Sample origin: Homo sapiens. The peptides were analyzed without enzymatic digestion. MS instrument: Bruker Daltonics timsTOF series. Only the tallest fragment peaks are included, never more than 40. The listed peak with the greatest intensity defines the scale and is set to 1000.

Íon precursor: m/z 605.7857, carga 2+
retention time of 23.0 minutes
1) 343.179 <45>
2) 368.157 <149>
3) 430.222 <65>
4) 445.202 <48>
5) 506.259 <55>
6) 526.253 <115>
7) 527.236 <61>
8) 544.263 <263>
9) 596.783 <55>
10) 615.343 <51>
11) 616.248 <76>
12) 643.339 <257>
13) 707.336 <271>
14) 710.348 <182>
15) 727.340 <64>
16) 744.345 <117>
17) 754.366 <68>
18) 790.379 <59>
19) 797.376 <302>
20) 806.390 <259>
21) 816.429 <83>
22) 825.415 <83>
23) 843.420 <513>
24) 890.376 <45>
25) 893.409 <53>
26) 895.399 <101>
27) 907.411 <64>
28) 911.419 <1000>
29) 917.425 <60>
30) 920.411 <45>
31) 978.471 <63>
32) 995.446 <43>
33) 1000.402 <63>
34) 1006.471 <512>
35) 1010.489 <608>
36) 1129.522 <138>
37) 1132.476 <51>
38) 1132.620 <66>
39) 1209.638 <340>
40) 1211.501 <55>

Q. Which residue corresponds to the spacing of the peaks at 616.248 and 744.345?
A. The match is lysine (K): gap 128.097, residue mass 128.095.

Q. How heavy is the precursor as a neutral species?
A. 1209.557 Da, which is the difference m/z − 1.00728 multiplied by 2.

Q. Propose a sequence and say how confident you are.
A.
1. AEVNSDKVYW [0.99]

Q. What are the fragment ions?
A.
368.16,y2
430.22,int(SDKV)
445.20,int(NSDK)
506.26,int(DKVY)
596.78,parent-H2O^2
616.25,b6
710.35,y5
744.35,b7
797.38,y6
825.42,b8-H2O
843.42,b8
893.41,y7-H2O
911.42,y7
978.47,a9
1006.47,b9
1010.49,y8

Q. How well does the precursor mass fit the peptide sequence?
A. The calculated m/z comes out at 605.7906, for an error of -8.1 ppm.